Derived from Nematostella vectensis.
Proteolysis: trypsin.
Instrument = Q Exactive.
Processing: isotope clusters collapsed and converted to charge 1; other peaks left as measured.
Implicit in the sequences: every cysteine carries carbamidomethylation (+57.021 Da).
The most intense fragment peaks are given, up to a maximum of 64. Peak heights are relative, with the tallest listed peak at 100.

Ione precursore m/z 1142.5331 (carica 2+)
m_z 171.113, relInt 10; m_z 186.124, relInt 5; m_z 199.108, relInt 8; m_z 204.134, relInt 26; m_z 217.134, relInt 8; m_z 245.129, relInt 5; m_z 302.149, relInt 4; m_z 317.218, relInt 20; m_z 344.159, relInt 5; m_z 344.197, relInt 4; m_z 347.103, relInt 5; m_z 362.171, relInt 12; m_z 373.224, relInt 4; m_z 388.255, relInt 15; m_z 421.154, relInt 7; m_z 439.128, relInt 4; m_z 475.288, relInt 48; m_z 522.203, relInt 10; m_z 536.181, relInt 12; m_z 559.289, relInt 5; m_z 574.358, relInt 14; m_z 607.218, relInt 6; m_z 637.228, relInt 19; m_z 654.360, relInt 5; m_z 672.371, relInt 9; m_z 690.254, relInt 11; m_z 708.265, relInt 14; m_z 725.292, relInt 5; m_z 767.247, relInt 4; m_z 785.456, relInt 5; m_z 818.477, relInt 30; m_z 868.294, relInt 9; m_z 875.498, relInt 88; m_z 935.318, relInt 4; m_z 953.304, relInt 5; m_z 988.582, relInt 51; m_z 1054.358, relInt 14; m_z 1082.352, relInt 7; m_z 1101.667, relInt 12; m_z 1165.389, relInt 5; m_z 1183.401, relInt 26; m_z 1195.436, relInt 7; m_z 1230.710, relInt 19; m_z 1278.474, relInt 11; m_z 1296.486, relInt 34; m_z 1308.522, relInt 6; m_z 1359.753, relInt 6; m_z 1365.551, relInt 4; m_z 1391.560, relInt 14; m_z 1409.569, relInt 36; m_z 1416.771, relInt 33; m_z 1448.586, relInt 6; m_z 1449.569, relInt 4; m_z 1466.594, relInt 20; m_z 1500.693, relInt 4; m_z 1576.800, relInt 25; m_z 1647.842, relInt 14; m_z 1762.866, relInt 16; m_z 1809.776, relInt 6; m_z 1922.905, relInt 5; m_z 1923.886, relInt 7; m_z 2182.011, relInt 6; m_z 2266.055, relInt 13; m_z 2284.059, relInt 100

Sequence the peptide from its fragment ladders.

The uncharged mass of the precursor at m/z 1142.5331 (2+) is 2283.052 Da.

y ladder, starting at 19.018 for water plus a proton, read from the C-terminus:
y2 204.134: +185.116 = possibly G + K
y3 317.218: +113.084 = L/I
y4 388.255: +71.037 = A
y5 475.288: +87.033 = S
y6 574.358: +99.070 = V
y8 818.477: +244.119 = possibly F + P, or L/I + M
y9 875.498: +57.021 = G
y10 988.582: +113.084 = L/I
y11 1101.667: +113.085 = L/I
y12 1230.710: +129.043 = E
y13 1359.753: +129.043 = E
y14 1416.771: +57.018 = G
y15 1576.800: +160.029 = C(+57.02)
y16 1647.842: +71.042 = A
y17 1762.866: +115.024 = D
y18 1922.905: +160.039 = C(+57.02)
Last y -> MH+ (whole peptide): 361.15 = an unassigned stretch

b ions read from the N-terminal end; the starting point is a proton (1.007):
b2 199.108: +198.101 = possibly P + T
b3 362.171: +163.063 = Y
b4 522.203: +160.032 = C(+57.02)
b5 637.228: +115.025 = D
b6 708.265: +71.037 = A
b7 868.294: +160.029 = C(+57.02)
b ion 1054.358: +186.064 = possibly W, or A + D, or E + G
b ion 1183.401: +129.043 = E
b ion 1296.486: +113.085 = L/I
b ion 1409.569: +113.083 = L/I
b ion 1466.594: +57.025 = G
b ion 1809.776: +343.182 = an unassigned stretch

Partial sequence: [198.101 Da]YCDACGEELLG[244.119 Da]VSAL[185.116 Da]. Each L may be isoleucine.

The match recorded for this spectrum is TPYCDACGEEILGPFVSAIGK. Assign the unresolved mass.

198.101 Da is TP, whose residues add up to 198.100.
244.119 Da is PF, whose residues add up to 244.121.
185.116 Da is GK, whose residues add up to 185.116.
Whole peptide: calculated 2283.055 Da, measured 2283.052.

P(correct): 98%
Ions assigned:
204.13 y2
317.22 y3
388.26 y4
475.29 y5
574.36 y6
818.48 y8
875.50 y9
988.58 y10
1101.67 y11
1230.71 y12
1359.75 y13
1416.77 y14
1576.80 y15
1647.84 y16
1762.87 y17
1922.91 y18
199.11 b2
362.17 b3
522.20 b4
637.23 b5
708.27 b6
868.29 b7
1054.36 b9
1183.40 b10
1296.49 b11
1409.57 b12
1466.59 b13
1809.78 b16
186.12 y2-H2O
344.16 b3-H2O
690.25 b6-H2O
1165.39 b10-H2O
1278.47 b11-H2O
1391.56 b12-H2O
1448.59 b13-H2O
171.11 a2
2284.06 precursor
217.13 internal-PF-CO
245.13 internal-PF
302.15 internal-GPF
344.20 internal-PFV
347.10 internal-CDA
421.15 internal-PYC
439.13 internal-YCD
536.18 internal-PYCD
607.22 internal-PYCDA
767.25 internal-PYCDAC